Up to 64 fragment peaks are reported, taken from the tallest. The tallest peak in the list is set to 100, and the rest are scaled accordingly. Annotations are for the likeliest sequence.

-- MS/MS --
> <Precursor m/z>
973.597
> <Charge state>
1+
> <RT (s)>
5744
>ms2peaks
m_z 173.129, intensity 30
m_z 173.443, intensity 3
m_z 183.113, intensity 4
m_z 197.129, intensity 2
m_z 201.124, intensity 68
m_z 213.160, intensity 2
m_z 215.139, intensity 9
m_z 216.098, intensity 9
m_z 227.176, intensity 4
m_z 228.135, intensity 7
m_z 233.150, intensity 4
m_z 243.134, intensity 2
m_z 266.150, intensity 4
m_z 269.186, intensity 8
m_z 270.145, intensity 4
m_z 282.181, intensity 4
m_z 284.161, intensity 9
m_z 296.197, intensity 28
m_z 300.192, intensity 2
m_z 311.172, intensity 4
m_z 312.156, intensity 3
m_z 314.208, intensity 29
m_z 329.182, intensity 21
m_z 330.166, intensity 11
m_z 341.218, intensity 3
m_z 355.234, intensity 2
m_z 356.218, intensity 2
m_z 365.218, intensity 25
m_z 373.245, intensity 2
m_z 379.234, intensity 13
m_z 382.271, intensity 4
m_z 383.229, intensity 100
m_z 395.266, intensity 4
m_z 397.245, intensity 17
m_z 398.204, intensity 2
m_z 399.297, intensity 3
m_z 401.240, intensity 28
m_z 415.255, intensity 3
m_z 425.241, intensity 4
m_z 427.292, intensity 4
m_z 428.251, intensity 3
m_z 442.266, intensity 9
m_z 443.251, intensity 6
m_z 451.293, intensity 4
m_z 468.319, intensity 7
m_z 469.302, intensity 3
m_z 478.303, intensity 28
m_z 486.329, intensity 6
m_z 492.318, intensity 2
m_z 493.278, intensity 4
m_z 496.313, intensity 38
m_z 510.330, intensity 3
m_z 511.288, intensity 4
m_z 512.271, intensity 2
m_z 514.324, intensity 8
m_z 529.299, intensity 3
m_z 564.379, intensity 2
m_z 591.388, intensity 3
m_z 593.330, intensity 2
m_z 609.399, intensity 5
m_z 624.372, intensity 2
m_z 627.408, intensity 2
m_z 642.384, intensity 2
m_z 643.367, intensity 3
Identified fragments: a2 173.129, b2 201.124, int. VI 213.160, y2-H2O 215.139, int. NT 216.098, int. IL 227.176, int. LN 228.135, y2 233.150, int. VIS-H2O 282.181, int. VIS 300.192, b3 314.208, y3-H2O 329.182, int. ILN 341.218, a4 373.245, b4-H2O 383.229, b4 401.240, int. ISIL 427.292, int. SILN 428.251, y4-H2O 442.266, y4-NH3 443.251, a5 486.329, b5-H2O 496.313, b5 514.324, b6-H2O 609.399, b6 627.408, y6-H2O 642.384, y6-NH3 643.367
Proposed peptide: TVISILNTI
How sure: very strong, 99%
Elemental formula: C44H80N10O14
Calculated monoisotopic mass: 972.5855 Da
Protein: Catenin delta-1 (CTNND1, O60716)
Residues: 774-782
Species: Homo sapiens
Residues whose order the peaks leave open: T1-V2, T8-I9

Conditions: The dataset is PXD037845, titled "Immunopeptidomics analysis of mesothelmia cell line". The sample analysed here came from Homo sapiens. Sample preparation did not include digestion with a protease. The instrument in this experiment was Orbitrap Fusion.